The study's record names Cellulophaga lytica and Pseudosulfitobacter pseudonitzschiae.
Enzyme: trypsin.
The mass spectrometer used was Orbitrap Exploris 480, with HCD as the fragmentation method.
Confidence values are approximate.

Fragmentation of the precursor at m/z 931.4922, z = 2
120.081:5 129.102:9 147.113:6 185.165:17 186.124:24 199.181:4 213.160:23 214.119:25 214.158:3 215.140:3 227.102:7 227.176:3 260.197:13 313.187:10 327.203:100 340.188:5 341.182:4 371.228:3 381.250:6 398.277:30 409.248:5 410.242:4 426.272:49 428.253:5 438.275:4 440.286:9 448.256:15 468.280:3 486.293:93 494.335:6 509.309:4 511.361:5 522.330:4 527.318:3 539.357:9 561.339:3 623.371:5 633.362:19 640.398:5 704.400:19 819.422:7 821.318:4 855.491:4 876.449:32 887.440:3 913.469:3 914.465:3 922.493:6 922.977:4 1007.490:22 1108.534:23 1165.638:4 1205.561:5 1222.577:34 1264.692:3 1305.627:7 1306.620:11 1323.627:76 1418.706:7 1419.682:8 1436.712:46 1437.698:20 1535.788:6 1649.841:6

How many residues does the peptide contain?
17 amino acid residues.

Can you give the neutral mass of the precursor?
Using (m/z − 1.00728) × 2, the mass is 1860.970 Da.

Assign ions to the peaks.
y1 147.113, y2 260.197, y4 486.293, y5 633.362, y6 704.400, y7 819.422, y8 876.449, y9 1007.490, y10 1108.534, y11 1222.577, y12 1323.627, y13 1436.712, y14 1535.788, b2 213.160, b3 327.203, b4 426.272, b5 539.357, b6 640.398, b8 855.491, y1-H2O 129.102, y3-H2O 371.228, y4-H2O 468.280, y11-NH3 1205.561, y12-H2O 1305.627, y13-H2O 1418.706, y13-NH3 1419.682, b4-NH3 409.248, b5-NH3 522.330, b6-NH3 623.371, a2 185.165, a4 398.277, a5 511.361, parent-H2O(2+) 922.493, parent-NH3(2+) 922.977, int. VN-CO 186.124, int. VN 214.119, int. LT 215.140, int. PE 227.102, int. VNV 313.187, int. PEL 340.188, int. NVLT 428.253, imm F 120.081, y12-H2O isotope 1306.620

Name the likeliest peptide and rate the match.
LVNVLTNTMGDAFPELK
Confidence: near certain, 99%
Could also be: none

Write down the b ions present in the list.
b2, b3, b4, b5, b6 and b8.

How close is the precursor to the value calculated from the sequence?
Theoretical m/z 931.4900; mass error +2.3 ppm.

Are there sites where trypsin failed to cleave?
There are none.

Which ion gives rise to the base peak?
m/z 327.203 = b3; the first 3 residues (LVN), charge 1+.